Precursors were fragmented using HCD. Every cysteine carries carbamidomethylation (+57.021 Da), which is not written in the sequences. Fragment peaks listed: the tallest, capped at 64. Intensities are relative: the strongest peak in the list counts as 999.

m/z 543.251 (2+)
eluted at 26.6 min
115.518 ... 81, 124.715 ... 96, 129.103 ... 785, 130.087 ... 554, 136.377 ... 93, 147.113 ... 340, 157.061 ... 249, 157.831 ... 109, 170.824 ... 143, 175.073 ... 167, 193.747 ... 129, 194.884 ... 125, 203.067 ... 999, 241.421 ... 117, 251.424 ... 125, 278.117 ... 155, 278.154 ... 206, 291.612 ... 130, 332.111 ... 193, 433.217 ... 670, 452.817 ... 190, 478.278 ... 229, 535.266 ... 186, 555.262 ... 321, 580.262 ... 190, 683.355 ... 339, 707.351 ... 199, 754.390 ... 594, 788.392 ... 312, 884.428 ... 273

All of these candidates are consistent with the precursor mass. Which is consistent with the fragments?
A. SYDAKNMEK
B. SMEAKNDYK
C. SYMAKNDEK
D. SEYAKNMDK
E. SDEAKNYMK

E; SDEAKNYMK. Ion types: b and y; matched: 1 for A, 1 for B, 1 for C, 1 for D and 7 for E.

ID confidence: high
What each peak is: {"129.103": "y1-H2O", "130.087": "y1-NH3", "147.113": "y1", "175.073": "a2", "203.067": "b2", "278.117": "NY internal", "278.154": "y2", "332.111": "b3", "433.217": "y7-H2O^2", "555.262": "y4", "683.355": "y5", "754.390": "y6"}